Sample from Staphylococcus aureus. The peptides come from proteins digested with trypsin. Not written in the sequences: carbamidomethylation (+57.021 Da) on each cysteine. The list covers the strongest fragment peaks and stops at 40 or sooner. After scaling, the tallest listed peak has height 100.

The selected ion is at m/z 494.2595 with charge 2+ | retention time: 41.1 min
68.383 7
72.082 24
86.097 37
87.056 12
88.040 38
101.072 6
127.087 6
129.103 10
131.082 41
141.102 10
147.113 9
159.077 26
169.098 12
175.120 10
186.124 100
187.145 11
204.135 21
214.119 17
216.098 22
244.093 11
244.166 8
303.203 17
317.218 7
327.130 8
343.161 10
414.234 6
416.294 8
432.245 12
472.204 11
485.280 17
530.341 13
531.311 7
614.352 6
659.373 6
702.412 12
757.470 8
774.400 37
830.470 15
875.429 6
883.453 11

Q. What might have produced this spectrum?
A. NVDQVEVGK (99%)

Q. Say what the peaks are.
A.
147.113 y1
204.135 y2
303.203 y3
432.245 y4
531.311 y5
659.373 y6
774.400 y7
214.119 b2
129.103 y1-H2O
414.234 y4-H2O
87.056 a1
186.124 a2
216.098 int. DQ-CO
244.093 int. DQ
343.161 int. VDQ
472.204 int. DQVE
72.082 immonium V
88.040 immonium D
101.072 immonium Q

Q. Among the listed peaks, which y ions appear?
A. y1, y2, y3, y4, y5, y6 and y7.